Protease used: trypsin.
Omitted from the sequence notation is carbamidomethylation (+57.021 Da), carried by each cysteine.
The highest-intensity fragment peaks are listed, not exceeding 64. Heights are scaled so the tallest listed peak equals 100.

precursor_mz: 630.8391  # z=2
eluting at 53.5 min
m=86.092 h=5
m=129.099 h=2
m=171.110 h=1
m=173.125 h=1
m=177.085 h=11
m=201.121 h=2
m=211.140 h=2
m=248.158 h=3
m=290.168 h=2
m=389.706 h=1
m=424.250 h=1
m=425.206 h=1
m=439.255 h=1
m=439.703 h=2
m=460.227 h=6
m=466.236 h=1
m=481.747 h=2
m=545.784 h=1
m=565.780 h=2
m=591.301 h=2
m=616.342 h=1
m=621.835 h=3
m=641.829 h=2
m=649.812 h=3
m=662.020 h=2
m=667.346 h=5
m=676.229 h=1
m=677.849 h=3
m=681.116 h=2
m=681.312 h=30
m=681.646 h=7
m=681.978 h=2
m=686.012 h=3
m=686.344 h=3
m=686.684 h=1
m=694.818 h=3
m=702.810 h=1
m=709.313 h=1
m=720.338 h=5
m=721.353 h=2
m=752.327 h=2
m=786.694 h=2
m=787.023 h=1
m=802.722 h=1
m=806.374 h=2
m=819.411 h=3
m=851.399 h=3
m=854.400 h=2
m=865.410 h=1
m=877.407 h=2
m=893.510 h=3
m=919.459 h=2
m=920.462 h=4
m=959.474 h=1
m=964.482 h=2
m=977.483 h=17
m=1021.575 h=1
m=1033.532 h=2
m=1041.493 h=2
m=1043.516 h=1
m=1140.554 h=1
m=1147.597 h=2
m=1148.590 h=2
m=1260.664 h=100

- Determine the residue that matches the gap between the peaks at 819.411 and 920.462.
  For a gap of 101.051, the match is threonine (T), with residue mass 101.048.

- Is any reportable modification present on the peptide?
  Negative.

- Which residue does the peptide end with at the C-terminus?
  That is lysine (K).

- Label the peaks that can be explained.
  1260.664 [precursor], 977.483 [y9], 720.338 [y6], 920.462 [y8], 621.835 [precursor-H2O(2+)], 819.411 [y7], 248.158 [y2], 1148.590 [y11 M+1], 1147.597 [y11], 591.301 [y5], 565.780 [y11-NH3(2+)], 171.110 [b2], 424.250 [b5-H2O], 545.784 [y10(2+)], 959.474 [y9-H2O]

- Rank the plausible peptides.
  LGLGTVEIDDTK, probability 0.99

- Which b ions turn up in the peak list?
  b2.